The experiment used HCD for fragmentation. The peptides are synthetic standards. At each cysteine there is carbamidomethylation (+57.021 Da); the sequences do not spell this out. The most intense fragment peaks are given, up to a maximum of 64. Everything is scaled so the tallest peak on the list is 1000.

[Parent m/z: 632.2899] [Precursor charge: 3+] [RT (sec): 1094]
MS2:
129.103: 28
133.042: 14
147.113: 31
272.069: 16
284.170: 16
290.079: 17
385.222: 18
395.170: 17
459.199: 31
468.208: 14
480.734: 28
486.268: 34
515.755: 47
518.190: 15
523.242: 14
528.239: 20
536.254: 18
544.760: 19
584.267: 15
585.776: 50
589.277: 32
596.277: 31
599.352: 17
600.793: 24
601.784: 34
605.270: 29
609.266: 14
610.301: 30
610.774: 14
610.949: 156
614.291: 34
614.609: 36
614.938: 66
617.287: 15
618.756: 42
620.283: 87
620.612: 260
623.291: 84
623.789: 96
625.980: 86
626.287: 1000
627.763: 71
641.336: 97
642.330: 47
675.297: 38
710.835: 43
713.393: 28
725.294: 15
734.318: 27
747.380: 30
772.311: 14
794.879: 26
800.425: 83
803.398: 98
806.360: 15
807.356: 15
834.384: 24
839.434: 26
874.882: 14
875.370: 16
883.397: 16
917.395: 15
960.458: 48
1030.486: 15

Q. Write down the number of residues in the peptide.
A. 16 amino acid residues.

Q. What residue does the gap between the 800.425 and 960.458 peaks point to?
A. A residue mass of 160.031, that of cysteine (C) with carbamidomethylation, matches the observed gap of 160.033.

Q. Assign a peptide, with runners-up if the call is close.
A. ECGKAFNQCSNLTTHK
Estimated confidence: firm

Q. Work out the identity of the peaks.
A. 626.287: parent-H2O+++, 803.398: y14++, 800.425: y7, 960.458: y8, 710.835: y12++, 675.297: b6-H2O, 486.268: y4, 601.784: y10++, 589.277: y15+++, 147.113: y1, 459.199: b8-H2O++, 480.734: y8++, 713.393: y6, 129.103: y1-H2O, 794.879: y14-NH3++, 544.760: y9++, 385.222: y3, 536.254: y9-NH3++, 599.352: y5, 290.079: b2, 395.170: b7-H2O++, 284.170: y2, 272.069: b2-H2O, 883.397: y15++, 917.395: b8-H2O, 807.356: b7, 806.360: b14++, 133.042: immonium C(cam), 874.882: b15++, 468.208: b8++